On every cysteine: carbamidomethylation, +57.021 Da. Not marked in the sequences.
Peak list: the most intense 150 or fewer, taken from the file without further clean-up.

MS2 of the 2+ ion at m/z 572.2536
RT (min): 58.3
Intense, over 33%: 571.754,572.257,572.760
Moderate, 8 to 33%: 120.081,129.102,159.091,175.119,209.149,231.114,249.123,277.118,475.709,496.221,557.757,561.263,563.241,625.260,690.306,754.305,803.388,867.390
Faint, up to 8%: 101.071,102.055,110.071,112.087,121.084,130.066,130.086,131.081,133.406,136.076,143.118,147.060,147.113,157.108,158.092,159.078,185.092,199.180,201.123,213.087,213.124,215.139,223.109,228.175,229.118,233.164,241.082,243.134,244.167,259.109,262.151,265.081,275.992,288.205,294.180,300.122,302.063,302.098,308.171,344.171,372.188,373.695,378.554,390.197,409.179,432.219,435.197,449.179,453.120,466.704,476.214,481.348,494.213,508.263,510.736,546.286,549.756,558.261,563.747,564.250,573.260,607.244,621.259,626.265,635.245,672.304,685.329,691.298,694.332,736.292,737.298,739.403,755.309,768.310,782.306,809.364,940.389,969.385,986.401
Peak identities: 175.119 = y(1), 262.151 = y(2), 409.179 = y(3), 496.221 = y(4), 625.260 = y(5), 754.305 = y(6), 867.390 = y(7), 277.118 = b(2), 390.197 = b(3), 969.385 = b(8), 157.108 = y(1)-H2O, 158.092 = y(1)-NH3, 432.219 = y(4)-CH4SO, 561.263 = y(5)-CH4SO, 607.244 = y(5)-H2O, 690.306 = y(6)-CH4SO, 736.292 = y(6)-H2O, 803.388 = y(7)-CH4SO, 259.109 = b(2)-H2O, 372.188 = b(3)-H2O, 102.055 = a(1), 249.123 = a(2), 563.241 = precursor-H2O²⁺, 215.139 = internal LE-CO, 243.134 = internal LE, 112.087 = imm R-NH3, 120.081 = imm F, 121.084 = imm F M+1, 563.747 = precursor-H2O²⁺ M+1, 564.250 = precursor-H2O²⁺ M+2, 626.265 = y(5) M+1, 737.298 = y(6)-H2O M+1, 755.309 = y(6) M+1
Putative IDs: {"EFLEESM(ox)SR": "99%"}
Modified residues: oxidation on M7; Molecular formula: C47H74N12O19S; Calculated monoisotopic mass: 1142.4914 Da; Mass error: +1.1 ppm; Matched intensity: 41%; Backbone bonds with an ion: 7 of 8; Observed mass: 1142.493 Da; Residues whose order the peaks leave open: E1-F2

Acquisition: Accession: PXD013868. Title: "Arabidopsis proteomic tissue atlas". The sample under study is from Arabidopsis thaliana. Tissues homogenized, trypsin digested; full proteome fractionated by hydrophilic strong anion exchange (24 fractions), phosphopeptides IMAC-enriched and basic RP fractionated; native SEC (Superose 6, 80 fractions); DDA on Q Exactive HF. Sample conditions: strain: Columbia-0; genotype: wild type. Proteins were subjected to digestion with trypsin. Peptides were fragmented with HCD and the spectra were recorded on Q Exactive HF.